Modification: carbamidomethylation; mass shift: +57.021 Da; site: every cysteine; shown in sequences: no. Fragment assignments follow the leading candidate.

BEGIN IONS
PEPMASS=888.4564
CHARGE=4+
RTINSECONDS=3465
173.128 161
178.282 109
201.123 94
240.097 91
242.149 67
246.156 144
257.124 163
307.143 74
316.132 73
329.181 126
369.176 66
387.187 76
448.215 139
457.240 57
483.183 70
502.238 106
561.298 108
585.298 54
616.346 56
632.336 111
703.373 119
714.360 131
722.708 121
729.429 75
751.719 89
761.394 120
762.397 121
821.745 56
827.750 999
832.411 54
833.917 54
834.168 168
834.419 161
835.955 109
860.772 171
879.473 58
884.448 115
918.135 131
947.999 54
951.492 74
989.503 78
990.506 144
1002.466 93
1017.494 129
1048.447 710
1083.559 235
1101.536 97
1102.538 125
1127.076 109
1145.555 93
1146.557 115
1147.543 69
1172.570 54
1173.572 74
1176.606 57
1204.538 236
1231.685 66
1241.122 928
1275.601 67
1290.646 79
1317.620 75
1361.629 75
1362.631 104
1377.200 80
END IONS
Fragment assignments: 307.143 y2; 714.360 y7; 1231.685 y12; 616.346 y12 2+; 835.955 y16 2+; 879.473 y17 2+; 947.999 y18 2+; 632.336 y18 3+; 1083.559 y21 2+; 722.708 y21 3+; 1127.076 y22 2+; 751.719 y22 3+; 1241.122 y24 2+; 827.750 y24 3+; 1290.646 y25 2+; 860.772 y25 3+; 884.448 y26 3+; 918.135 y27 3+; 989.503 y29 3+; 201.123 b2; 329.181 b3; 457.240 b4; 585.298 b5; 173.128 a2; 242.149 LQ internal; 257.124 QQ internal; 316.132 PMS internal; 387.187 DVTA internal
Interpretation: SLQQQDVTAVPMSPSSHSPEGRPPPLLPGGPVCK
Conf.: 0.90
PTMs: only the fixed ones
Formula: C153H248N44O49S2
Mass error: +7.2 ppm
Backbone bonds with an ion: 16 of 33
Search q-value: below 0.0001
Organism: Homo sapiens
Precursor neutral mass: 3549.796 Da
Stretches of unproven order: S1-L2, D6-V7, P11-M12, P14-S16, P19-R22, P23-L27, P28-V32, C33-K34

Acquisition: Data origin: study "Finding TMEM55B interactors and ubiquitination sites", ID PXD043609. Organism: Homo sapiens. Experimental condition: strain: U2OS; material: cells; genotype: overexpression of TMEM55B-GFP; extract: GFP immunoprecipitation, gel bands. Digestion was done with trypsin. Note that the data were acquired on Orbitrap Fusion Lumos with HCD fragmentation.